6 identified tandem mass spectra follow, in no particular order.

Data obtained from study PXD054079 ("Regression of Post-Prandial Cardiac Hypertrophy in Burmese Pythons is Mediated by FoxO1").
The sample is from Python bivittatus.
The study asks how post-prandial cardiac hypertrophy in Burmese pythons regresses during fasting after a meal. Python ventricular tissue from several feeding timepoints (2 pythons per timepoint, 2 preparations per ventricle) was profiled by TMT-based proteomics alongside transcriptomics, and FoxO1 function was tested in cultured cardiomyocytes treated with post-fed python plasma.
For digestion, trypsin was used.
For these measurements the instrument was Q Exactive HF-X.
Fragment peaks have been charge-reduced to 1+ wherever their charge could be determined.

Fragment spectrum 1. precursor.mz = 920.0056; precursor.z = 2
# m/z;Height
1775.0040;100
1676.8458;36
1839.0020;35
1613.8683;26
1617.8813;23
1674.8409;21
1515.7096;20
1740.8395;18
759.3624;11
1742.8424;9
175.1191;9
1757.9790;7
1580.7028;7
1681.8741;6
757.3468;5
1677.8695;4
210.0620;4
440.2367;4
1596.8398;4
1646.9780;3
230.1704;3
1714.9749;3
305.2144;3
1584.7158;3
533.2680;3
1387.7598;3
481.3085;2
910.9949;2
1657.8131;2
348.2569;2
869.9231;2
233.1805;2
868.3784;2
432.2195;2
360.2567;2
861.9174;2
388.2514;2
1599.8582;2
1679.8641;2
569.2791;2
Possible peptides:
* [TMTpro]-M[Oxidation]GSLK[TMTpro]EEHQR [0.90]
Chemical formula: C65[13C]14H133N19[15N]4O24S
Calculated mass: 1837.9966 Da
Fragment ions: 175.1191: y(1), 305.2144: cleaved tag, 440.2367: y(3), 569.2791: y(4), 910.9949: parent-18^2, 1387.7598: y(9), 1839.0020: parent

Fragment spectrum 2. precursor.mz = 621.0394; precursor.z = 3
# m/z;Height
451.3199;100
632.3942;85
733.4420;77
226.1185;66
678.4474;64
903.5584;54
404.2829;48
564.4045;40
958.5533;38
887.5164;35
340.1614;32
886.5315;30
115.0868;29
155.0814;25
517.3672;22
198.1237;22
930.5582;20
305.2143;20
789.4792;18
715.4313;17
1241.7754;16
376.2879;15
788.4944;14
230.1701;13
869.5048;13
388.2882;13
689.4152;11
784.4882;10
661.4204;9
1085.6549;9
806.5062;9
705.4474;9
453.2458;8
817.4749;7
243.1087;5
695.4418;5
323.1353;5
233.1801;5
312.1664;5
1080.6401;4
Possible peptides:
* [TMTpro]-VLDTPGAPQNLK[TMTpro] [0.99]
Chemical formula: C71[13C]14H143N17[15N]4O24
Calculated mass: 1860.0966 Da
Fragment ions: 155.0814: int. PG, 198.1237: int. PQ-28, 226.1185: int. PQ, 243.1087: int. QN, 305.2143: cleaved tag, 340.1614: int. PQN, 376.2879: a(1), 404.2829: b(1), 451.3199: y(1), 453.2458: int. PQNL, 517.3672: b(2), 564.4045: y(2), 632.3942: b(3), 661.4204: y(3)-17, 678.4474: y(3), 705.4474: a(4), 715.4313: b(4)-18, 733.4420: b(4), 788.4944: y(4)-18, 789.4792: y(4)-17, 806.5062: y(4), 869.5048: b(6)-18, 886.5315: y(5)-17, 887.5164: b(6), 903.5584: y(5), 930.5582: a(7), 958.5533: b(7)

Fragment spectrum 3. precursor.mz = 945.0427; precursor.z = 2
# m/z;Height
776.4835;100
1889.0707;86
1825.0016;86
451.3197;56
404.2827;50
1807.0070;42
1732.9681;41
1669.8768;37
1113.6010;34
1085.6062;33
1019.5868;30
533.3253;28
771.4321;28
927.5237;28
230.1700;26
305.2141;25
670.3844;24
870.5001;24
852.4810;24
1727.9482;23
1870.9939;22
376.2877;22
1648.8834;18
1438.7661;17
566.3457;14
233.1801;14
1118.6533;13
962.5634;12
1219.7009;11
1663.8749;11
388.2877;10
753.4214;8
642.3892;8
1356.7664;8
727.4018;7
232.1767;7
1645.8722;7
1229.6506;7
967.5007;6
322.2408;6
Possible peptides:
* [TMTpro]-VEHTVGWPLDK[TMTpro] [0.99]
Chemical formula: C75[13C]14H139N17[15N]4O23
Calculated mass: 1888.0704 Da
Fragment ions: 305.2141: cleaved tag, 376.2877: a(1), 404.2827: b(1), 451.3197: y(1), 533.3253: b(2), 566.3457: y(2), 642.3892: a(3), 670.3844: b(3), 753.4214: b(4)-18, 771.4321: b(4), 776.4835: y(4), 870.5001: b(5), 927.5237: b(6), 962.5634: y(5), 1019.5868: y(6), 1085.6062: a(7), 1113.6010: b(7), 1118.6533: y(7), 1219.7009: y(8), 1356.7664: y(9), 1438.7661: b(10), 1889.0707: parent

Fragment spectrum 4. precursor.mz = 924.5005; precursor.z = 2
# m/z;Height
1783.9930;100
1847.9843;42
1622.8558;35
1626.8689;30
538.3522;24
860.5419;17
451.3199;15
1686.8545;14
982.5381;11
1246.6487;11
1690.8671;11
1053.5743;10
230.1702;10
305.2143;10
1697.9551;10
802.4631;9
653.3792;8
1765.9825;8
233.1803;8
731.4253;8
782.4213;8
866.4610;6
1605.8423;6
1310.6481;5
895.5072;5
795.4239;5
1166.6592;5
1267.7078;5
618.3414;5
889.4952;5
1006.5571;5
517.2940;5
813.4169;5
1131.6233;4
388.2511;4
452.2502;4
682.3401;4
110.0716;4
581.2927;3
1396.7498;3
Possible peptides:
* [TMTpro]-M[Oxidation]ETLASLEDSK[TMTpro] [0.99]
Chemical formula: C66[13C]14H136N14[15N]4O28S
Calculated mass: 1846.9843 Da
Fragment ions: 305.2143: cleaved tag, 451.3199: y(1), 452.2502: b(1), 517.2940: b(2)-64, 538.3522: y(2), 581.2927: b(2), 618.3414: b(3)-64, 653.3792: y(3), 682.3401: b(3), 731.4253: b(4)-64, 782.4213: y(4), 795.4239: b(4), 802.4631: b(5)-64, 866.4610: b(5), 889.4952: b(6)-64, 895.5072: y(5), 982.5381: y(6), 1053.5743: y(7), 1131.6233: b(8)-64, 1166.6592: y(8), 1246.6487: b(9)-64, 1267.7078: y(9), 1310.6481: b(9), 1396.7498: y(10), 1847.9843: parent

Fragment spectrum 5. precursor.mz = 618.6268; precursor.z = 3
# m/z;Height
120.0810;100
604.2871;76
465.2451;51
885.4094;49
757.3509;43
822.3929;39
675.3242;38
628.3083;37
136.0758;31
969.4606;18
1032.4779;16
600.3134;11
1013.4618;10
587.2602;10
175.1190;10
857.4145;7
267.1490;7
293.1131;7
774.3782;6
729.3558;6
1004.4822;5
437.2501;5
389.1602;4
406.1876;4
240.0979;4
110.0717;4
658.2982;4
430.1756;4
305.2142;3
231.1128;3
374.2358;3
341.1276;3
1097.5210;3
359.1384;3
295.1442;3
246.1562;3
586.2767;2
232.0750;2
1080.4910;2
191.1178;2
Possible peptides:
* [TMTpro]-C[Carbamidomethyl]YEQFFAPTC[Carbamidomethyl]AR [0.99]
Chemical formula: C76[13C]7H121N19[15N]2O23S2
Calculated mass: 1852.8561 Da
Fragment ions: 120.0810: imm F, 136.0758: imm Y, 175.1190: y(1), 232.0750: int. C[Carbamidomethyl]A, 246.1562: y(2), 267.1490: int. FF-28, 293.1131: int. YE, 295.1442: int. FF, 305.2142: cleaved tag, 341.1276: int. PTC[Carbamidomethyl]-18, 359.1384: int. PTC[Carbamidomethyl], 389.1602: y(3)-17, 406.1876: y(3), 430.1756: int. APTC[Carbamidomethyl], 437.2501: a(1), 465.2451: b(1), 586.2767: y(5)-18, 587.2602: y(5)-17, 600.3134: a(2), 604.2871: y(5), 628.3083: b(2), 658.2982: y(6)-17, 675.3242: y(6), 729.3558: a(3), 757.3509: b(3), 822.3929: y(7), 857.4145: a(4), 885.4094: b(4), 969.4606: y(8), 1004.4822: a(5), 1032.4779: b(5), 1080.4910: y(9)-17, 1097.5210: y(9)

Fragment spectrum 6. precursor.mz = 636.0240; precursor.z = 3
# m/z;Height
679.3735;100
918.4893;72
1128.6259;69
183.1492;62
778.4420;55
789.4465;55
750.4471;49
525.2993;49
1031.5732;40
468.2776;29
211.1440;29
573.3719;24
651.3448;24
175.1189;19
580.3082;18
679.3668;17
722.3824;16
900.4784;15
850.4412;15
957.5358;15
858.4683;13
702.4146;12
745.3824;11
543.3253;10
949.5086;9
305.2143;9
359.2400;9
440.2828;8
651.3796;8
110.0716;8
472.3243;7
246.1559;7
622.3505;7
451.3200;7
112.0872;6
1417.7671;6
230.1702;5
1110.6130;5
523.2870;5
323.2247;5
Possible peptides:
* [TMTpro]-YGPGVPLESETIIAR [0.99]
Chemical formula: C80[13C]7H141N19[15N]2O26
Calculated mass: 1905.0532 Da
Fragment ions: 112.0872: imm R-17, 175.1189: y(1), 183.1492: int. PL-28, 211.1440: int. PL, 246.1559: y(2), 305.2143: cleaved tag, 359.2400: y(3), 440.2828: a(1), 468.2776: b(1), 472.3243: y(4), 525.2993: b(2), 573.3719: y(5), 622.3505: b(3), 651.3796: a(4), 679.3735: b(4), 702.4146: y(6), 750.4471: a(5), 778.4420: b(5), 789.4465: y(7), 900.4784: y(8)-18, 918.4893: y(8), 1031.5732: y(9), 1110.6130: y(10)-18, 1128.6259: y(10)